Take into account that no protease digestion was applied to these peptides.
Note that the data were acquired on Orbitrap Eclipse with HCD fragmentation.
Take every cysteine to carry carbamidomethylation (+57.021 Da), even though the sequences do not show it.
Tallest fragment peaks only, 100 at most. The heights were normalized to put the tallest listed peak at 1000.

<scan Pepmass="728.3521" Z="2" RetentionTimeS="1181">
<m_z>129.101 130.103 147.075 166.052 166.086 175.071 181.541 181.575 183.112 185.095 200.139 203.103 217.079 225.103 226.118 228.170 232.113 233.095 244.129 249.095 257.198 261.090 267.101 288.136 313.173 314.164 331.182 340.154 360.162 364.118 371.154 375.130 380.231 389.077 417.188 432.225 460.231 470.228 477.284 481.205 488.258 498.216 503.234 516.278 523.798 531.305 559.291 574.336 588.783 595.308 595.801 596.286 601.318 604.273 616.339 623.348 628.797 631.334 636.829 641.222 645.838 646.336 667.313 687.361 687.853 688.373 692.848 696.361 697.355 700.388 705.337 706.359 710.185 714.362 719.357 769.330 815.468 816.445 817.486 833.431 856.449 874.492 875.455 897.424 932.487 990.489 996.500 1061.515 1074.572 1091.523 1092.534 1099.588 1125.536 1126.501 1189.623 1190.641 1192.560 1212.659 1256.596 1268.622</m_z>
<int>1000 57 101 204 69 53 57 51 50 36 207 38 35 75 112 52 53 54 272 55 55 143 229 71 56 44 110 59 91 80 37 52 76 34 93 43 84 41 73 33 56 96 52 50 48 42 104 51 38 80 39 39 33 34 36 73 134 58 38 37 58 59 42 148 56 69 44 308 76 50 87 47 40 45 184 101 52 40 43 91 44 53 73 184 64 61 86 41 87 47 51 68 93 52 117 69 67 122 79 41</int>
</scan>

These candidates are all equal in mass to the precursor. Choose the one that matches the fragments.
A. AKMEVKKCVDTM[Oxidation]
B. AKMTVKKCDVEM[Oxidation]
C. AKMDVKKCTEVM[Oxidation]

(A)

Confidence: secure, 99%
Peak labels: 696.361 (prec-CH4SO²⁺), 267.101 (y2), 200.139 (b2), 166.052 (y1), 897.424 (y7), 719.357 (prec-H2O²⁺), 628.797 (y10²⁺), 1189.623 (b10), 331.182 (b3), 559.291 (b5), 769.330 (y6), 1125.536 (y9), 360.162 (int. MEV), 1074.572 (b9), 996.500 (y8), 460.231 (b4), 364.118 (y3-H2O), 595.308 (b10²⁺), 1256.596 (y10), 932.487 (y8-CH4SO), 646.336 (b11²⁺ M+1), 645.838 (b11²⁺), 313.173 (b3-H2O), 488.258 (b8²⁺), 249.095 (y2-H2O), 503.234 (int. KCVD), 815.468 (b7), 183.112 (b2-NH3), 692.848 (y11²⁺), 203.103 (y2-CH4SO), 636.829 (b11-H2O²⁺), 641.222 (y5), 481.205 (y4)